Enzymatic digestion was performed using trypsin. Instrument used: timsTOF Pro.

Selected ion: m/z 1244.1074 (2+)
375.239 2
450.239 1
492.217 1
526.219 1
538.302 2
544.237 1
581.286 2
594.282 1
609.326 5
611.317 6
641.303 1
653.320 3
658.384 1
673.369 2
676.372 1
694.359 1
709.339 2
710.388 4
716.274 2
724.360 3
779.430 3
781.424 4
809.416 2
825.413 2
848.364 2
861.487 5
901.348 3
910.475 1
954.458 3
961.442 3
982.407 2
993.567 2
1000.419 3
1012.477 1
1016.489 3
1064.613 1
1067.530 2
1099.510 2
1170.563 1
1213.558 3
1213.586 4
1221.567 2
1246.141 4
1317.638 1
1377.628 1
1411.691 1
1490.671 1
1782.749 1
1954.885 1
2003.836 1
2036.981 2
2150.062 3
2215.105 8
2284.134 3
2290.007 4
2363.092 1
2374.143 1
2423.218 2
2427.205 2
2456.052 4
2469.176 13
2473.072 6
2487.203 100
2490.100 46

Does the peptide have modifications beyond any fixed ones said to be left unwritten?
Yes, the peptide carries oxidation on M10.

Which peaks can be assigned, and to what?
375.239 -> y3, 538.302 -> y4, 653.320 -> y5, 724.360 -> y6, 825.413 -> y7, 954.458 -> y8, 1067.530 -> y9, 1317.638 -> y11, 2215.105 -> y19, 611.317 -> b6, 710.388 -> b7, 781.424 -> b8, 910.475 -> b9, 1213.586 -> y10-NH3, 2487.203 -> p

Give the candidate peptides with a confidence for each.
1) SNAPQIVAEM(+15.99)LSYLETADYSIR (prob. 99%)

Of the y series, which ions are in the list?
y3, y4, y5, y6, y7, y8, y9, y11 and y19.

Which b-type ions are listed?
b6, b7, b8 and b9.

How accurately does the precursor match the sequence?
The calculated m/z comes out at 1244.1072, for an error of +0.1 ppm.